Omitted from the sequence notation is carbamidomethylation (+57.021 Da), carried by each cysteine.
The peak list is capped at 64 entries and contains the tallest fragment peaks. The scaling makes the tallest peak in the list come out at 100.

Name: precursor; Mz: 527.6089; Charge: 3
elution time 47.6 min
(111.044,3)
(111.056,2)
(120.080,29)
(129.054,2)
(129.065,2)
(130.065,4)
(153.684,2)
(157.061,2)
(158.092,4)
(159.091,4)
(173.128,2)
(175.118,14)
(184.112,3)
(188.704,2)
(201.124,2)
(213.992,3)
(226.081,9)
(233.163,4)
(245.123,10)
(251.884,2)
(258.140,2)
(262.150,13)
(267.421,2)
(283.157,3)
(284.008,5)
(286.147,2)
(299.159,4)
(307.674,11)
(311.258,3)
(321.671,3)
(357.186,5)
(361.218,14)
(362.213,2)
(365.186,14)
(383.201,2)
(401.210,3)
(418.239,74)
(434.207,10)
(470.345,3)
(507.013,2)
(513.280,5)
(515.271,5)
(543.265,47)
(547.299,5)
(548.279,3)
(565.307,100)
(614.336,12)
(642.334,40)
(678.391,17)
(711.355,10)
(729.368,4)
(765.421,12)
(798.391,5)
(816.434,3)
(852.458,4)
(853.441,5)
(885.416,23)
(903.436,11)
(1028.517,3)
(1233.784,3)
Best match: REAWVSSSLFGVSR [0.99]
Modified residues: none
Molecular formula: C70H109N21O21
Explained intensity: 82%
Protein match: PRELI domain-containing protein 1, mitochondrial (PRELID1, Q9Y255)
Location: 128-141
Protein's organism: Homo sapiens
Observed mass: 1579.805 Da
Peak labels:
(111.044,3) [n/a]
(111.056,2) [n/a]
(120.080,29) [imm. F]
(129.054,2) [n/a]
(129.065,2) [n/a]
(130.065,4) [n/a]
(153.684,2) [n/a]
(157.061,2) [n/a]
(158.092,4) [y1-NH3]
(159.091,4) [imm. W]
(173.128,2) [internal SL-CO]
(175.118,14) [y1]
(184.112,3) [n/a]
(188.704,2) [n/a]
(201.124,2) [internal SL]
(213.992,3) [n/a]
(226.081,9) [n/a]
(233.163,4) [n/a]
(245.123,10) [y2-NH3]
(251.884,2) [n/a]
(258.140,2) [n/a]
(262.150,13) [y2]
(267.421,2) [n/a]
(283.157,3) [y5++]
(284.008,5) [n/a]
(286.147,2) [b2]
(299.159,4) [n/a]
(307.674,11) [n/a]
(311.258,3) [n/a]
(321.671,3) [b5++]
(357.186,5) [b3]
(361.218,14) [y3]
(362.213,2) [n/a]
(365.186,14) [b6++]
(383.201,2) [n/a]
(401.210,3) [y4-NH3]
(418.239,74) [y4]
(434.207,10) [n/a]
(470.345,3) [n/a]
(507.013,2) [n/a]
(513.280,5) [n/a]
(515.271,5) [a4]
(543.265,47) [b4]
(547.299,5) [y5-H2O]
(548.279,3) [y5-NH3]
(565.307,100) [y5]
(614.336,12) [a5]
(642.334,40) [b5]
(678.391,17) [y6]
(711.355,10) [b6-H2O]
(729.368,4) [b6]
(765.421,12) [y7]
(798.391,5) [b7-H2O]
(816.434,3) [n/a]
(852.458,4) [y8]
(853.441,5) [n/a]
(885.416,23) [b8-H2O]
(903.436,11) [b8]
(1028.517,3) [n/a]
(1233.784,3) [n/a]

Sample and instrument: Species sampled: Homo sapiens. Proteins were cut into peptides with trypsin. Tandem mass spectra were obtained by HCD.